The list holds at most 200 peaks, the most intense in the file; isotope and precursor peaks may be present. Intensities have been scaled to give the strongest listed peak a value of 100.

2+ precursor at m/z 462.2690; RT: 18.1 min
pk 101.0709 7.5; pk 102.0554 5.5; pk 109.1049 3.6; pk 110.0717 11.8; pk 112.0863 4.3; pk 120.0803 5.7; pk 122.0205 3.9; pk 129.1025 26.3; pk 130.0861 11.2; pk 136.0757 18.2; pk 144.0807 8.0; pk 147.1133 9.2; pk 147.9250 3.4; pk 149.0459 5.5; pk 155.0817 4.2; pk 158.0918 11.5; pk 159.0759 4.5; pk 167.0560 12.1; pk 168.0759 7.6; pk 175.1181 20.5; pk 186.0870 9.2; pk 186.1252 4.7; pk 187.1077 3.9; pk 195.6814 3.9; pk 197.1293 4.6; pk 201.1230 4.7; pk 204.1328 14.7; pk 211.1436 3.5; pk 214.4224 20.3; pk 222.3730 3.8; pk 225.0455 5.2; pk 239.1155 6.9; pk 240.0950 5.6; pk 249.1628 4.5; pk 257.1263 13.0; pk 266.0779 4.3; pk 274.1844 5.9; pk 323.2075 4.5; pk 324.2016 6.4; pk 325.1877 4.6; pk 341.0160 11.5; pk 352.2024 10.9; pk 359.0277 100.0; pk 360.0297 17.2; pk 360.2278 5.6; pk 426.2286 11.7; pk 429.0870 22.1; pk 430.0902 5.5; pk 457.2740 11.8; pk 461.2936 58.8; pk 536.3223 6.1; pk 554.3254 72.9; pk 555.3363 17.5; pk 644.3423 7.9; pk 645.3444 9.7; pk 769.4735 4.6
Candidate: QGALPPGVGK (99%)
Modified residues: none; Elemental formula: C41H70N12O12; Precursor error: -0.2 ppm; Intensity explained: 34%; Cleavages seen: 7 of 9; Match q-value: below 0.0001; Taxon: Mycobacterium tuberculosis; Measured neutral mass: 922.523 Da; Order not fixed by the main ion series: Q1-G2, G7-V8
Peak labels: a1 (101.0709); y1-18 (129.1025); y1-17 (130.0861); y1 (147.1133); a2 (158.0918); b2-18 (168.0759); b2 (186.0870); y2-18 (186.1252); y2-17 (187.1077); y2 (204.1328); b3-18 (239.1155); b3-17 (240.0950); b3 (257.1263); b4-18 (352.2024); y4 (360.2278); y5 (457.2740); y6 (554.3254)

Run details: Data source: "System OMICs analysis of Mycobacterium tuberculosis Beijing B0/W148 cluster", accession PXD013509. Sample origin: Mycobacterium tuberculosis. Sample conditions: material: cells; medium: Middlebrook 7H9 with OADC; extract: whole-cell lysate, in-gel trypsin digest. Digestion of the proteins employed trypsin. MS/MS acquired on Q Exactive.